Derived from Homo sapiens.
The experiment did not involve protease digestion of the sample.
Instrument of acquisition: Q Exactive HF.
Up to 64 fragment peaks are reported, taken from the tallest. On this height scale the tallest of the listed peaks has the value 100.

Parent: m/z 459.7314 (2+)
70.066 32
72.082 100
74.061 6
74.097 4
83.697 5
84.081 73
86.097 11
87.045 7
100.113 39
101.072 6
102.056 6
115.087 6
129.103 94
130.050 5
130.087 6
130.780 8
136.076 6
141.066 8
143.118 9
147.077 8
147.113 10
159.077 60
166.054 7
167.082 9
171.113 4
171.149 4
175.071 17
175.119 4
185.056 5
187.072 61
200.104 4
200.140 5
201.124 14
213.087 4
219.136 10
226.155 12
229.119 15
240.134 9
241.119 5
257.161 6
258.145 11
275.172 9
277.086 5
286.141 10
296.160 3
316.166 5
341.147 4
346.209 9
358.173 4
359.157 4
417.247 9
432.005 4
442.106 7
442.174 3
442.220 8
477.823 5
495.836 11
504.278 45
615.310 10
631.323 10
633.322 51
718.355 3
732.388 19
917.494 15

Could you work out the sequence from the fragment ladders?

The precursor sits at m/z 459.7314 with charge 2+, so the neutral mass is 917.448 Da.

With water plus a proton (19.018) as the starting point, the y ladder from the C-terminus reads:
y1 147.113: +128.095 = K
y2 275.172: +128.059 = Q
y3 346.209: +71.037 = A
y4 417.247: +71.038 = A
y5 504.278: +87.031 = S
y6 633.322: +129.044 = E
y7 732.388: +99.066 = V
Taking the last y ion from MH+ leaves 186.07 = possibly W, or A + D, or E + G

b ions read from the N-terminal end; the starting point is a proton (1.007):
b? 187.072: +186.065 = possibly W, or A + D, or E + G
b? 286.141: +99.069 = V

Combined: {186.065}VESAAQK. These steps give only the mass of each gap.

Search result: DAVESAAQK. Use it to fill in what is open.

The gap of 186.065 is DA, calculated 186.064.
Its calculated mass is 917.445 Da, and the precursor gives 917.448.

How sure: 99%
Annotated peaks:
- imm V, 72.082
- imm K-NH3, 84.081
- imm Q, 101.072
- imm E, 102.056
- y1-H2O, 129.103
- y1-NH3, 130.087
- int AV-CO, 143.118
- y1, 147.113
- a2, 159.077
- int AV, 171.113
- b2, 187.072
- int AQ, 200.104
- int VE-CO, 201.124
- int VE, 229.119
- y2-H2O, 257.161
- a3, 258.145
- y2, 275.172
- b3, 286.141
- y3, 346.209
- int SAAQ, 358.173
- int ESAA, 359.157
- y4, 417.247
- y5, 504.278
- y6-H2O, 615.310
- y6, 633.322
- y7, 732.388